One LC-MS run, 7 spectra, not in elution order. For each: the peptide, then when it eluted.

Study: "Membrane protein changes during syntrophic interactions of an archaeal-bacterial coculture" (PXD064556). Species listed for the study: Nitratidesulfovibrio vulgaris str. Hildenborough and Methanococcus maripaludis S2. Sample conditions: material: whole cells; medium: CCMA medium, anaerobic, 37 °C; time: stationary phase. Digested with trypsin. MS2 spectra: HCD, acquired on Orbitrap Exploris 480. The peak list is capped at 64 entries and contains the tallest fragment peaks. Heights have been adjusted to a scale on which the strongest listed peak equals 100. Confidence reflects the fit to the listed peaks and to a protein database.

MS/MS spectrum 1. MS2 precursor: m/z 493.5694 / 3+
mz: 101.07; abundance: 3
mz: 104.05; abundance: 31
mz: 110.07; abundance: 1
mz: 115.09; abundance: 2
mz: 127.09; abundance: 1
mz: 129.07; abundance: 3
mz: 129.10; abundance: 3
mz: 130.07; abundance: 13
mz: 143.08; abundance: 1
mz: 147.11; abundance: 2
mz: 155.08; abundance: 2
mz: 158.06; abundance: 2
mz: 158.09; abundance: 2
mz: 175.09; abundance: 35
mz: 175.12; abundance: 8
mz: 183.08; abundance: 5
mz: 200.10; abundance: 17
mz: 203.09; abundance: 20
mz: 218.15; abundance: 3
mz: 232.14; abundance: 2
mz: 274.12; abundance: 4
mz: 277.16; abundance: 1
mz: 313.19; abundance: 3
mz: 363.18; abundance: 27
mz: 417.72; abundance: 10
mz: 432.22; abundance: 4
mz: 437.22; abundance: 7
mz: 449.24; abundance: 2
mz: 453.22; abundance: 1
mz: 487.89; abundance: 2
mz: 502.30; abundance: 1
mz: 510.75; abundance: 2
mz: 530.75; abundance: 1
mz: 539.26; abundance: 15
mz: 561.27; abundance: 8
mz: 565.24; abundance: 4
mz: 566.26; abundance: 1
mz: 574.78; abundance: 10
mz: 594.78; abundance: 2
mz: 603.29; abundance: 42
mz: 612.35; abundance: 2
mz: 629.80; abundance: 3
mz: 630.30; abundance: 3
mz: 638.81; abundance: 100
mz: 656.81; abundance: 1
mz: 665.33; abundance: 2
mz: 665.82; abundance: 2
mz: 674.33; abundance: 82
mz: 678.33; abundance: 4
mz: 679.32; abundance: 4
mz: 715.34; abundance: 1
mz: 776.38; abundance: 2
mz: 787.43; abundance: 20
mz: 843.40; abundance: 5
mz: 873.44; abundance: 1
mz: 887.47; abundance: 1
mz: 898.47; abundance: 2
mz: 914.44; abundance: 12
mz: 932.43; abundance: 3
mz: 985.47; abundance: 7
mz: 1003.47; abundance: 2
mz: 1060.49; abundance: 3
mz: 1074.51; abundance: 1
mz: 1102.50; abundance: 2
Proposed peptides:
  MAAGAGADRISDGMR 0.99
What each peak is:
| m/z | ion |
|---|---|
| 101.07 | int(AG-CO) |
| 104.05 | M immonium |
| 115.09 | int(AA-CO) |
| 129.07 | int(AG) |
| 143.08 | int(AA) |
| 158.09 | y1-NH3+ |
| 175.09 | a2+ |
| 175.12 | y1+ |
| 203.09 | b2+ |
| 274.12 | b3+ |
| 363.18 | y3+ |
| 417.72 | y7++ |
| 487.89 | parent-NH3+++ |
| 510.75 | y9++ |
| 530.75 | y10-NH3++ |
| 539.26 | y10++ |
| 565.24 | y5+ |
| 574.78 | y11++ |
| 594.78 | y12-NH3++ |
| 603.29 | y12++ |
| 629.80 | y13-H2O++ |
| 630.30 | y13-NH3++ |
| 638.81 | y13++ |
| 665.33 | y14-H2O++ |
| 665.82 | y14-NH3++ |
| 674.33 | y14++ |
| 678.33 | y6+ |
| 932.43 | y8-NH3+ |
| 1003.47 | y9-NH3+ |
| 1060.49 | y10-NH3+ |
Probably mixed in: AQILEAEGR (2+, m/z 493.77): b2+ 200.10, y2+ 232.14, b3+ 313.19, y4+ 432.22, y5+ 561.27, y7+ 787.43
RT (min): 14.5

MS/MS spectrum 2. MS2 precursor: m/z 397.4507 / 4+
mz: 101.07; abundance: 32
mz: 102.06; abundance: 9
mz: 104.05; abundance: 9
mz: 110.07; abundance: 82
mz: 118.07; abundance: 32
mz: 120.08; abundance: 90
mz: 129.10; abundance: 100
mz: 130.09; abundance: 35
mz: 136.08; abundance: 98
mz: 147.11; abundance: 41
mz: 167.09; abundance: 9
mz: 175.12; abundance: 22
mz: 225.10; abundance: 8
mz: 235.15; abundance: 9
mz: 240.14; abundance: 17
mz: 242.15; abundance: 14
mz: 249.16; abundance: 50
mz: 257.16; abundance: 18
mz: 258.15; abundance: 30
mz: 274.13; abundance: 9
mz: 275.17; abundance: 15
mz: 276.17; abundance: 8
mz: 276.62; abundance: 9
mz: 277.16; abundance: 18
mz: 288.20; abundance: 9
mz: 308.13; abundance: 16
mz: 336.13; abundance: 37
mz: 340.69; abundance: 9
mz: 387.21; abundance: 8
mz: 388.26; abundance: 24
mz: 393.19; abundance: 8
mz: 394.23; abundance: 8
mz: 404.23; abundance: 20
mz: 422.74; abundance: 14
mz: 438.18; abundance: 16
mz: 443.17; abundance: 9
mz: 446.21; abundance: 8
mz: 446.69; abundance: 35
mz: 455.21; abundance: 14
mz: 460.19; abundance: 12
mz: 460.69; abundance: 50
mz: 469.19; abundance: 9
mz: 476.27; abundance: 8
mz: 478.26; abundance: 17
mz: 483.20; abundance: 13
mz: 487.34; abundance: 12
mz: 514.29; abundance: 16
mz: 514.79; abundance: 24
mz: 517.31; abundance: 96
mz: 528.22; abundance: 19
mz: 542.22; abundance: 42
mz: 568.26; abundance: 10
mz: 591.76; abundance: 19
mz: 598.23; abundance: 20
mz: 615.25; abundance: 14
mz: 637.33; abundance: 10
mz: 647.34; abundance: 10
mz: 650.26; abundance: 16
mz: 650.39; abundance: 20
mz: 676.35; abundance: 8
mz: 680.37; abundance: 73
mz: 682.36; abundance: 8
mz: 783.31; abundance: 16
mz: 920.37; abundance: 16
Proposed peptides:
  QSHFDQGHYVLQK 0.99
What each peak is:
| m/z | ion |
|---|---|
| 101.07 | a1+ |
| 110.07 | H immonium |
| 120.08 | F immonium |
| 129.10 | y1-H2O+ |
| 130.09 | y1-NH3+ |
| 136.08 | Y immonium |
| 147.11 | y1+ |
| 225.10 | int(SH) |
| 242.15 | int(LQ) |
| 257.16 | y2-H2O+ |
| 258.15 | y2-NH3+ |
| 275.17 | y2+ |
| 308.13 | b5++ |
| 336.13 | b3-NH3+ |
| 388.26 | y3+ |
| 393.19 | parent-NH3++++ |
| 394.23 | y6++ |
| 422.74 | y7++ |
| 438.18 | int(DQGH) |
| 460.69 | b8-NH3++ |
| 478.26 | y8-NH3++ |
| 483.20 | b4-NH3+ |
| 528.22 | int(HFDQ) |
| 542.22 | b9-NH3++ |
| 591.76 | b10-NH3++ |
| 598.23 | b5-NH3+ |
| 615.25 | b5+ |
| 650.39 | y5+ |
| 783.31 | b7-NH3+ |
| 920.37 | b8-NH3+ |
RT (min): 13.7

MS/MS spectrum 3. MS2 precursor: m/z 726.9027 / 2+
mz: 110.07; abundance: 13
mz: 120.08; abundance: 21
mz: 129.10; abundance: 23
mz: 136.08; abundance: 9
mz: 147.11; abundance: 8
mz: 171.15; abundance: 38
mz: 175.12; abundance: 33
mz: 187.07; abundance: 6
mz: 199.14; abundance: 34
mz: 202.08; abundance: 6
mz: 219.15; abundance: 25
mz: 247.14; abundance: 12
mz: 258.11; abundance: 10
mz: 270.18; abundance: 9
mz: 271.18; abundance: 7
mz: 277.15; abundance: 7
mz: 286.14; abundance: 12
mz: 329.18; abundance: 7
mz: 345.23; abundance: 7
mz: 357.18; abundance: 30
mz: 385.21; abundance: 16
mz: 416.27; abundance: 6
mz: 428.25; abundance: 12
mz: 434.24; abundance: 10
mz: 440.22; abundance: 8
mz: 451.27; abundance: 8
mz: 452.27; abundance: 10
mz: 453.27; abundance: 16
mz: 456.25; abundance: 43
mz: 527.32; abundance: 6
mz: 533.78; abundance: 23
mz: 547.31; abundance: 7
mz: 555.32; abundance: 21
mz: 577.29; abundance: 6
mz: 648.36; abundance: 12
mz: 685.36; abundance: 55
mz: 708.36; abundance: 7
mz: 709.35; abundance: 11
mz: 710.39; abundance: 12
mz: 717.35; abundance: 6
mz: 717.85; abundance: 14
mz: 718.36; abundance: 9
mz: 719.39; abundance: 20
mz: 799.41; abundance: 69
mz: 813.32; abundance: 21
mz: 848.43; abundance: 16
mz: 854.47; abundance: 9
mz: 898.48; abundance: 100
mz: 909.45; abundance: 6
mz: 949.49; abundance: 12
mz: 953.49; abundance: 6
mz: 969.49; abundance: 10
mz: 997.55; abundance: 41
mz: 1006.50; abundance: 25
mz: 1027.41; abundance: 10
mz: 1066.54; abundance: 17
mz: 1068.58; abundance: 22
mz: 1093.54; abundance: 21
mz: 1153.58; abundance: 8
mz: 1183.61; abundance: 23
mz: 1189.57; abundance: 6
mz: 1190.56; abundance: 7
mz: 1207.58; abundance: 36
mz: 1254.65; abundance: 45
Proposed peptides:
  VVADAVVNPQDVAR 0.99
What each peak is:
| m/z | ion |
|---|---|
| 171.15 | a2+ |
| 175.12 | y1+ |
| 187.07 | int(AD) |
| 199.14 | b2+ |
| 258.11 | int(ADA) |
| 270.18 | b3+ |
| 286.14 | int(VAD) |
| 345.23 | y3+ |
| 357.18 | int(VADA) |
| 385.21 | b4+ |
| 428.25 | a5+ |
| 456.25 | b5+ |
| 527.32 | a6+ |
| 555.32 | b6+ |
| 685.36 | y6+ |
| 799.41 | y7+ |
| 898.48 | y8+ |
| 997.55 | y9+ |
| 1068.58 | y10+ |
| 1183.61 | y11+ |
| 1254.65 | y12+ |
Probably mixed in: FVNSGTEATMGAIR (2+, m/z 727.36): b2+ 247.14, y5+ 547.31, y6+ 648.36, y7+ 719.39, y8+ 848.43, y9+ 949.49, y10+ 1006.50, y11+ 1093.54, y12+ 1207.58
RT (min): 21.7

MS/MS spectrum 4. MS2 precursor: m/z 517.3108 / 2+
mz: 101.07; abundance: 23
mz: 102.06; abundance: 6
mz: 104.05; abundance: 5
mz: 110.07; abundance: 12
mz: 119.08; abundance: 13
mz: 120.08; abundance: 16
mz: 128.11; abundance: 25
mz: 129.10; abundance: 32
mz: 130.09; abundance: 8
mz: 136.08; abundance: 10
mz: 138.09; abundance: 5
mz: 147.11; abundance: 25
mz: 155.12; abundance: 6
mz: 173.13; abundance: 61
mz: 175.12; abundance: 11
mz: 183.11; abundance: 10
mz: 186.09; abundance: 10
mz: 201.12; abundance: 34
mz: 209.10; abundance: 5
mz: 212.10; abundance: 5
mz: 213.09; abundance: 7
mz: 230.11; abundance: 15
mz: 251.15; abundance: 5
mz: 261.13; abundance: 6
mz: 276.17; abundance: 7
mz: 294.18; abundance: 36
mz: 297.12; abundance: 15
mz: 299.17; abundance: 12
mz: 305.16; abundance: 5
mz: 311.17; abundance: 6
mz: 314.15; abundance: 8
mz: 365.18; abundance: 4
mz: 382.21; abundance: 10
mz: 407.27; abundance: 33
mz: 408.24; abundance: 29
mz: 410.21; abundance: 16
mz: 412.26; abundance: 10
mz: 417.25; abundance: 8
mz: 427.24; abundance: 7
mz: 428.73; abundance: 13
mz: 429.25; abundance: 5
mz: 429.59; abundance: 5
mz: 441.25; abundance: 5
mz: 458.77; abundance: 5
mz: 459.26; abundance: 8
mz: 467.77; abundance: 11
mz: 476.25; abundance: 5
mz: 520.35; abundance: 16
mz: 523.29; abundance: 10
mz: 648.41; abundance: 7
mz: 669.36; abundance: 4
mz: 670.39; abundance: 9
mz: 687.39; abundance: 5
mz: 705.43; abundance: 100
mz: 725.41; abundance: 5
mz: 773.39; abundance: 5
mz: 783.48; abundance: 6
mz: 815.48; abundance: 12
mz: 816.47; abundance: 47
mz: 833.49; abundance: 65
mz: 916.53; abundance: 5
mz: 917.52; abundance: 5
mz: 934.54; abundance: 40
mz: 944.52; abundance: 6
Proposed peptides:
  VTQGQILFK 0.99
What each peak is:
| m/z | ion |
|---|---|
| 101.07 | Q immonium |
| 120.08 | F immonium |
| 129.10 | y1-H2O+ |
| 130.09 | y1-NH3+ |
| 147.11 | y1+ |
| 173.13 | a2+ |
| 183.11 | b2-H2O+ |
| 186.09 | int(QG) |
| 201.12 | b2+ |
| 212.10 | int(TQ-H2O) |
| 230.11 | int(TQ) |
| 276.17 | y2-H2O+ |
| 294.18 | y2+ |
| 299.17 | int(GQI) |
| 311.17 | b3-H2O+ |
| 314.15 | int(QGQ) |
| 407.27 | y3+ |
| 412.26 | int(GQIL) |
| 417.25 | y7++ |
| 458.77 | y8-H2O++ |
| 459.26 | y8-NH3++ |
| 467.77 | y8++ |
| 520.35 | y4+ |
| 648.41 | y5+ |
| 705.43 | y6+ |
| 816.47 | y7-NH3+ |
| 833.49 | y7+ |
| 916.53 | y8-H2O+ |
| 917.52 | y8-NH3+ |
| 934.54 | y8+ |
RT (min): 22.9

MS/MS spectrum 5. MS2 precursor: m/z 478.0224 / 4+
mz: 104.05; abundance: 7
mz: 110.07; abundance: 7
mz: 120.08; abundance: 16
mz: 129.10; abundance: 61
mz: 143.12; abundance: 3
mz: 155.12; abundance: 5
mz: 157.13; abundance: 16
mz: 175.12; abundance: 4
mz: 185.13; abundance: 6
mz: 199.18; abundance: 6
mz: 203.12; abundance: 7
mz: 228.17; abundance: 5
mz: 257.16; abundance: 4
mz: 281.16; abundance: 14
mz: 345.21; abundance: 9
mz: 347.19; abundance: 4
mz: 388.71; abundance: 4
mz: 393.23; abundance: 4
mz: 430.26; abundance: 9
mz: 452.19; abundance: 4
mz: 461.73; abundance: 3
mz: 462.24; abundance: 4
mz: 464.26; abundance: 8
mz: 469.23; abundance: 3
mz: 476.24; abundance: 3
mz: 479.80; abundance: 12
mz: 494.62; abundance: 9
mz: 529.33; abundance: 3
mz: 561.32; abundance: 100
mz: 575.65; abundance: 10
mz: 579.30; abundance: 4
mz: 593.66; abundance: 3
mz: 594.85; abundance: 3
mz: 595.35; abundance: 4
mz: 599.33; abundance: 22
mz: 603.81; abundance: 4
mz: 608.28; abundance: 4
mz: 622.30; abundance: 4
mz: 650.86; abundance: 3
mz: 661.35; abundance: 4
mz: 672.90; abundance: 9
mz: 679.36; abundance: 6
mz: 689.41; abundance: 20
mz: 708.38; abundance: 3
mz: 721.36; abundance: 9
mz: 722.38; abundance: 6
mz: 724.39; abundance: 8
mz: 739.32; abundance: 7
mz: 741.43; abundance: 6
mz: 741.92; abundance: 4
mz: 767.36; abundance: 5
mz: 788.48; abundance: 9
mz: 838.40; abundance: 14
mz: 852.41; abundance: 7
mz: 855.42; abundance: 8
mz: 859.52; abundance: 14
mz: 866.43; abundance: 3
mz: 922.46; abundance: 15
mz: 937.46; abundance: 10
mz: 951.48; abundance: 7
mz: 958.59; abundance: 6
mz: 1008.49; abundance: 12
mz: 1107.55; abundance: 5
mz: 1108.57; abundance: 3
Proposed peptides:
  LANEHGVMVVAVKPAAFR 0.99
What each peak is:
| m/z | ion |
|---|---|
| 104.05 | M immonium |
| 110.07 | H immonium |
| 120.08 | F immonium |
| 157.13 | a2+ |
| 175.12 | y1+ |
| 185.13 | b2+ |
| 228.17 | int(VK) |
| 281.16 | y5++ |
| 345.21 | y6++ |
| 393.23 | y3+ |
| 430.26 | y8++ |
| 452.19 | int(ANEH) |
| 464.26 | y4+ |
| 476.24 | b9++ |
| 479.80 | y9++ |
| 494.62 | y14+++ |
| 529.33 | y10++ |
| 561.32 | y5+ |
| 575.65 | y16+++ |
| 594.85 | y11++ |
| 595.35 | y11++ iso1 |
| 599.33 | y17+++ |
| 622.30 | b6+ |
| 672.90 | y13++ |
| 689.41 | y6+ |
| 721.36 | b7+ |
| 741.43 | y14++ |
| 788.48 | y7+ |
| 852.41 | b8+ |
| 859.52 | y8+ |
| 951.48 | b9+ |
| 958.59 | y9+ |
RT (min): 23.3

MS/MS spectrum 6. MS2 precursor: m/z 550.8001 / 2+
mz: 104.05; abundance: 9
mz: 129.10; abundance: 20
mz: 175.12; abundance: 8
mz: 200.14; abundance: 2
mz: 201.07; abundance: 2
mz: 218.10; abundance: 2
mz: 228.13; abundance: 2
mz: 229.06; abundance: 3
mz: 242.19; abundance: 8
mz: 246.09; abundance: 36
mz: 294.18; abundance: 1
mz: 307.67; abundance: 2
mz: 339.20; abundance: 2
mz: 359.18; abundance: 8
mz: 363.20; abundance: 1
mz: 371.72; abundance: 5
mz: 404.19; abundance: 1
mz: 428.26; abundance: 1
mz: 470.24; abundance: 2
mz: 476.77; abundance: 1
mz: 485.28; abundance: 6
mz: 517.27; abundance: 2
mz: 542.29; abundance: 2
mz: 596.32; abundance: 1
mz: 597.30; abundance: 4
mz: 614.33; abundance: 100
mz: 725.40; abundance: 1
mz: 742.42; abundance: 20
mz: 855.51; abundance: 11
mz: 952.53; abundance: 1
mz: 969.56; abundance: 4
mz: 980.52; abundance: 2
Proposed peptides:
  MNLKPLNDR 0.99
What each peak is:
| m/z | ion |
|---|---|
| 104.05 | M immonium |
| 175.12 | y1+ |
| 200.14 | int(NL-CO) |
| 218.10 | a2+ |
| 228.13 | int(NL) |
| 229.06 | b2-NH3+ |
| 242.19 | int(LK) |
| 246.09 | b2+ |
| 307.67 | y5++ |
| 359.18 | b3+ |
| 363.20 | y6-NH3++ |
| 371.72 | y6++ |
| 404.19 | y3+ |
| 428.26 | y7++ |
| 470.24 | b4-NH3+ |
| 476.77 | y8-NH3++ |
| 485.28 | y8++ |
| 517.27 | y4+ |
| 542.29 | parent-NH3++ |
| 596.32 | y5-H2O+ |
| 597.30 | y5-NH3+ |
| 614.33 | y5+ |
| 725.40 | y6-NH3+ |
| 742.42 | y6+ |
| 855.51 | y7+ |
| 952.53 | y8-NH3+ |
| 969.56 | y8+ |
RT (min): 15.1

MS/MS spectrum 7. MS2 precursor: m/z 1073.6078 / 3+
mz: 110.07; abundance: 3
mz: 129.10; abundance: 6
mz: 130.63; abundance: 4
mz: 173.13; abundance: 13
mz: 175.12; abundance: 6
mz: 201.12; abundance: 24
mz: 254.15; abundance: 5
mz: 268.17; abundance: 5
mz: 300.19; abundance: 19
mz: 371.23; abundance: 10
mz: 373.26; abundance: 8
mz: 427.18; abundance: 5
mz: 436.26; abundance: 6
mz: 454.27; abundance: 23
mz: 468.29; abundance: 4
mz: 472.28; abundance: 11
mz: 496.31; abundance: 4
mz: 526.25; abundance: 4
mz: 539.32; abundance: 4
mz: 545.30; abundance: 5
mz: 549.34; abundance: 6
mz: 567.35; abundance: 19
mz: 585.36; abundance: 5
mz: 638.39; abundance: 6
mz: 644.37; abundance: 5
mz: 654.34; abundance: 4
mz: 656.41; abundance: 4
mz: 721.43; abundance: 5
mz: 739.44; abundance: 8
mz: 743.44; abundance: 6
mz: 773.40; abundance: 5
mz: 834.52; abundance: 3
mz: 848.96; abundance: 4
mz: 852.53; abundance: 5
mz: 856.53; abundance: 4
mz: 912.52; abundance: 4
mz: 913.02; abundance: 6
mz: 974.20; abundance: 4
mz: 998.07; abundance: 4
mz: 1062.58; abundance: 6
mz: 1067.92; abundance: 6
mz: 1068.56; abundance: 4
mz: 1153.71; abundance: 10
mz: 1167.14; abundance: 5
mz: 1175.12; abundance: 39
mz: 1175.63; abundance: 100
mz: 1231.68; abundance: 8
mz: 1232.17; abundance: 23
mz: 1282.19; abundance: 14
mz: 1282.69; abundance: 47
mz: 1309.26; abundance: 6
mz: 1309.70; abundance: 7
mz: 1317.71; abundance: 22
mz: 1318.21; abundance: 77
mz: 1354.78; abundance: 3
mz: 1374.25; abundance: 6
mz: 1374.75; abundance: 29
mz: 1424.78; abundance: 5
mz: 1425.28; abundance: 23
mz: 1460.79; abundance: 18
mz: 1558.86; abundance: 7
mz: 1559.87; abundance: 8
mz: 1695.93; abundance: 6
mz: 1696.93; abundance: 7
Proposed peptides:
  SLVATIATLPEEAVKHGFSNPSLIVVGDVVR 0.99
What each peak is:
| m/z | ion |
|---|---|
| 110.07 | H immonium |
| 173.13 | a2+ |
| 175.12 | y1+ |
| 201.12 | b2+ |
| 300.19 | b3+ |
| 371.23 | b4+ |
| 373.26 | y3+ |
| 427.18 | int(PEEA) |
| 454.27 | b5-H2O+ |
| 472.28 | b5+ |
| 545.30 | y5+ |
| 567.35 | b6-H2O+ |
| 585.36 | b6+ |
| 638.39 | b7-H2O+ |
| 644.37 | y6+ |
| 656.41 | b7+ |
| 739.44 | b8-H2O+ |
| 743.44 | y7+ |
| 852.53 | b9-H2O+ |
| 856.53 | y8+ |
| 912.52 | y17++ |
| 913.02 | y17++ iso1 |
| 1067.92 | parent-NH3+++ |
| 1153.71 | y11+ |
| 1175.12 | y22++ |
| 1175.63 | y22++ iso1 |
| 1231.68 | y23++ |
| 1282.19 | y24++ |
| 1317.71 | y25++ |
| 1354.78 | y13+ |
| 1374.25 | y26++ |
| 1424.78 | y27++ |
| 1558.86 | y15+ |
| 1559.87 | y15+ iso1 |
| 1695.93 | y16+ |
| 1696.93 | y16+ iso1 |
RT (min): 46.5